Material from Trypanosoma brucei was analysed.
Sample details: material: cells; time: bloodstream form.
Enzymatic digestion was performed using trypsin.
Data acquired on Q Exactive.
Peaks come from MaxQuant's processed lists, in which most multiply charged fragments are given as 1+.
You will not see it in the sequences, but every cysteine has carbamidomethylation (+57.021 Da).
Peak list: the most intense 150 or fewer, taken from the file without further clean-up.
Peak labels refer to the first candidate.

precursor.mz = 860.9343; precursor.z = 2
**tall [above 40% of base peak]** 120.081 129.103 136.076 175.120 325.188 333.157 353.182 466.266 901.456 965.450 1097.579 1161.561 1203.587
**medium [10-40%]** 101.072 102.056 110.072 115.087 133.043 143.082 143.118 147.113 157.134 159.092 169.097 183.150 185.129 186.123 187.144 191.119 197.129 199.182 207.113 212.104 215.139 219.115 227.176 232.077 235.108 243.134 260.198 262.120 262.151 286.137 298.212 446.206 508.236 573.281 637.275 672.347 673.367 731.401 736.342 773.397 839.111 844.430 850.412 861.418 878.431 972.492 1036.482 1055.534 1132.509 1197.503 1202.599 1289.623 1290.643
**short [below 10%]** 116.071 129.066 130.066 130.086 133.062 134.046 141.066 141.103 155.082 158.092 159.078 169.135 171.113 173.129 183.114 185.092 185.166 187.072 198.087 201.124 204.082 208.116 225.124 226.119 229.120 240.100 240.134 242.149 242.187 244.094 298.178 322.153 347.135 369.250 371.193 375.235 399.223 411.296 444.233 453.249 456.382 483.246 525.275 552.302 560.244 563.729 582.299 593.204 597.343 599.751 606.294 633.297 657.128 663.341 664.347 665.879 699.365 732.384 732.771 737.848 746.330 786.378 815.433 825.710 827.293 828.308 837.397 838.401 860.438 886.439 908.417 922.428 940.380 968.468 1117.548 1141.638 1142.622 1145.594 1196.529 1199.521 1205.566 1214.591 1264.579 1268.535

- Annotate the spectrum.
  147.113 = y(1) +K; 260.198 = y(2) +L; 552.302 = y(4) +YE; 699.365 = y(5) +F; 1055.534 = y(9); 1202.599 = y(10) +F; 1289.623 = y(11) +S; 219.115 = b(2) +AF; 333.157 = b(3) +N; 129.103 = y(1)-H2O; 130.086 = y(1)-NH3; 242.187 = y(2)-H2O; 191.119 = a(2); 102.056 = E immonium; 120.081 = F immonium; 136.076 = Y immonium

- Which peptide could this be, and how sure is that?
  AFNVSFGDALFYELK - very strong, 99%

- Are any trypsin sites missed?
  No site was missed.

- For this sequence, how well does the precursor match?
  Referenced to the computed m/z of 860.9327, the error is +1.9 ppm.

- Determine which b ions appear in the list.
  b2 and b3.